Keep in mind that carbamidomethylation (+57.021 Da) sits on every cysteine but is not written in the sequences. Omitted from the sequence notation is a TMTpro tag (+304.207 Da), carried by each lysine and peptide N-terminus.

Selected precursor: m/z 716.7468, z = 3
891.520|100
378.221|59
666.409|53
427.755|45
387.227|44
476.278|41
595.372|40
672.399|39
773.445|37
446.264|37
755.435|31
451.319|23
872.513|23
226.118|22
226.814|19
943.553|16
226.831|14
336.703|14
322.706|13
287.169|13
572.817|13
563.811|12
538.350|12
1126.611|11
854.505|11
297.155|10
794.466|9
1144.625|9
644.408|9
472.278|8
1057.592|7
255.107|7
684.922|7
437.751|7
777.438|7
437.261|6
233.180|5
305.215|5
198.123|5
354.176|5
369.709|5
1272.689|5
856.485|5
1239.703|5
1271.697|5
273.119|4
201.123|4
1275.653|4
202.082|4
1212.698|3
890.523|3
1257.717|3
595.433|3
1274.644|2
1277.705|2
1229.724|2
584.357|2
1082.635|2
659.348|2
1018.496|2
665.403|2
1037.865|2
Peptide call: GNPVTVANSIPQAGSK (confident, 99%)
Modified residues: only the fixed ones
Precursor mass error: -0.5 ppm
Bonds covered: 13 of 15
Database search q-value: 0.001
Residues the ladder does not order: G1-N2, P3-V4
What each peak is:
891.520|100 y6
378.221|59 ?
666.409|53 y4
427.755|45 ?
387.227|44 ?
476.278|41 b2
595.372|40 y3
672.399|39 b4
773.445|37 b5
446.264|37 y6^2+
755.435|31 b5-H2O
451.319|23 y1
872.513|23 b6
226.118|22 int PQ
226.814|19 ?
943.553|16 b7
226.831|14 ?
336.703|14 ?
322.706|13 ?
287.169|13 ?
572.817|13 ?
563.811|12 ?
538.350|12 y2
1126.611|11 b9-H2O
854.505|11 b6-H2O
297.155|10 int PQA
794.466|9 y5
1144.625|9 b9
644.408|9 a4
472.278|8 ?
1057.592|7 b8
255.107|7 int ANS-H2O
684.922|7 ?
437.751|7 y6-NH3^2+
777.438|7 y5-NH3
437.261|6 y6-H2O^2+
233.180|5 ?
305.215|5 cleaved tag
198.123|5 int PQ-CO
354.176|5 int PQAG
369.709|5 ?
1272.689|5 ?
856.485|5 ?
1239.703|5 b10-H2O
1271.697|5 ?
273.119|4 int ANS
201.123|4 int VT
1275.653|4 ?
202.082|4 int NS
1212.698|3 ?
890.523|3 ?
1257.717|3 b10
595.433|3 ?
1274.644|2 ?
1277.705|2 ?
1229.724|2 ?
584.357|2 ?
1082.635|2 ?
659.348|2 ?
1018.496|2 ?
665.403|2 ?
1037.865|2 ?

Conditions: Proteolysis was carried out with trypsin. For these measurements the instrument was Orbitrap Fusion Lumos.